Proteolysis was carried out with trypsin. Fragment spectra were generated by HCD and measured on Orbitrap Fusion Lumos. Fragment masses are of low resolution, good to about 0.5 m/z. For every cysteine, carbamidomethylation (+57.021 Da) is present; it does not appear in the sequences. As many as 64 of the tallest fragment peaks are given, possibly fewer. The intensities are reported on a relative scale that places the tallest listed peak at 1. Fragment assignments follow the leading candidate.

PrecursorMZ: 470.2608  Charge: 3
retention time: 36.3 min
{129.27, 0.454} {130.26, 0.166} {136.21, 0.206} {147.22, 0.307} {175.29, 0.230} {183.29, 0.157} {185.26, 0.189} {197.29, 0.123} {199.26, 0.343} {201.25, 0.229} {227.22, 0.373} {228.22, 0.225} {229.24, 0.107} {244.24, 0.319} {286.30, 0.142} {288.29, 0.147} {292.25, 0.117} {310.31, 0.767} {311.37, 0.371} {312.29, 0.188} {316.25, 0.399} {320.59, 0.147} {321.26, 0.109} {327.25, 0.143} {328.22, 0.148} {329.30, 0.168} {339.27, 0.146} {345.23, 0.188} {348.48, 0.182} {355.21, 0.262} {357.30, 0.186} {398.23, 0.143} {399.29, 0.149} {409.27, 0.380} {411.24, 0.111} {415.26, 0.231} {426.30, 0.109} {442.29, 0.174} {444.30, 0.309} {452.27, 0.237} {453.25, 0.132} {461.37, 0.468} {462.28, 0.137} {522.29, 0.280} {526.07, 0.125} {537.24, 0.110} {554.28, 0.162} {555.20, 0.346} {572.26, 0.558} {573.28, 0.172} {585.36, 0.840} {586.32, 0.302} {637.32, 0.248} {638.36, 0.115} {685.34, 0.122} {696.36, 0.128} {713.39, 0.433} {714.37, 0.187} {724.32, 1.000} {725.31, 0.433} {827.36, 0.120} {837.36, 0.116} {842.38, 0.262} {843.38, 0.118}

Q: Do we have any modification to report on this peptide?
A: No, none.

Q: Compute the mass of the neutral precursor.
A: 1407.761 Da, which is the difference m/z − 1.00728 multiplied by 3.

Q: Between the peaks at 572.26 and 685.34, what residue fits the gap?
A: Peak-to-peak difference 113.08; matches leucine or isoleucine (L/I), residue mass 113.08.

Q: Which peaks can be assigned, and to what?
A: 136.21 (imm Y), 147.22 (y1), 310.31 (y2), 329.30 (b3), 409.27 (y3), 444.30 (b8^2 or b4), 522.29 (y4), 554.28 (b5-H2O), 572.26 (b5), 573.28 (b5 13C), 637.32 (y5), 638.36 (y5 13C), 685.34 (b6), 724.32 (y6), 725.31 (y6 13C)

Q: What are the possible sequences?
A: KVTDQISDIVYK
How sure: 99%

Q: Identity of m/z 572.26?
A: Ion b5 is the peak at m/z 572.26: the first 5 residues (KVTDQ), charge 1+.

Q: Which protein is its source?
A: Nebulin (NEB, P20929), residues 6535 to 6546.

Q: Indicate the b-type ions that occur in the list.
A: b3, b5 and b6.

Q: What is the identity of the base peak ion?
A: m/z 724.32 is assigned as y6, that is, the last 6 residues (SDIVYK), charge 1+.